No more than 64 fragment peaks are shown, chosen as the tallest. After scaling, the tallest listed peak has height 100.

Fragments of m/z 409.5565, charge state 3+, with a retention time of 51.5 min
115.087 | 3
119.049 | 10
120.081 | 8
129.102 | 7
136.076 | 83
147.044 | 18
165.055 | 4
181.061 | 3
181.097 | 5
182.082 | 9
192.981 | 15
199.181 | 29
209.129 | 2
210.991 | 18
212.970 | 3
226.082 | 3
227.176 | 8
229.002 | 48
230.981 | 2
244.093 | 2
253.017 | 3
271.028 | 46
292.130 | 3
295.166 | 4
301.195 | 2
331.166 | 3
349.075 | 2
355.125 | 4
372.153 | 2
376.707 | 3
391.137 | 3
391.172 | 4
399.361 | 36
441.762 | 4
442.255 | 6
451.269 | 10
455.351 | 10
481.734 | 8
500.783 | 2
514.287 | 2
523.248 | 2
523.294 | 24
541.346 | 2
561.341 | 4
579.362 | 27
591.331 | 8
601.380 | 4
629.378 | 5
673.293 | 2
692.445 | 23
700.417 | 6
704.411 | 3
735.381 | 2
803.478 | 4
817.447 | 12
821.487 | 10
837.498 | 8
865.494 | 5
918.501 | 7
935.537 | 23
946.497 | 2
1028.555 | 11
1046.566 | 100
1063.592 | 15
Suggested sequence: YQNEIKRLY (confidence 0.99)
Elemental formula: C56H87N15O16; Mass error: +1.7 ppm; Backbone bonds with an ion: 8 of 8; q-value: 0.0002; Taxon: Homo sapiens; Residues the ladder does not order: none
Identified fragments:
m/z 182.082: y1
m/z 295.166: y2
m/z 451.269: y3
m/z 579.362: y4
m/z 692.445: y5
m/z 821.487: y6
m/z 935.537: y7
m/z 1063.592: y8
m/z 292.130: b2
m/z 523.294: b8^2+
m/z 803.478: y6-18
m/z 918.501: y7-17
m/z 1046.566: y8-17
m/z 1028.555: b8-17
m/z 514.287: b8-18^2+
m/z 226.082: int(NE-18)
m/z 244.093: int(NE)
m/z 372.153: int(QNE)
m/z 136.076: Y immonium

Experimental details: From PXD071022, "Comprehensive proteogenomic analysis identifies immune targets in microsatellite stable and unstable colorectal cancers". Sample origin: Homo sapiens. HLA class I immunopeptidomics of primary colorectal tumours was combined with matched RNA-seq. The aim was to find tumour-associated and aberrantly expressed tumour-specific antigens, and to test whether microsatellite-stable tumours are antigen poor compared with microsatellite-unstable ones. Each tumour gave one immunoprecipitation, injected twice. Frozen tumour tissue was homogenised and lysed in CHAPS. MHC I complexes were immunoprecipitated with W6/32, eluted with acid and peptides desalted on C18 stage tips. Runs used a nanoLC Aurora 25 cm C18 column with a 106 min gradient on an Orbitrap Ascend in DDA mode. Sample conditions: material: primary tumor tissue (colon); clinical group: colorectal adenocarcinoma; extract: HLA class I peptides (W6/32 immunoprecipitation). The peptides were analyzed without enzymatic digestion. The instrument was Orbitrap Ascend.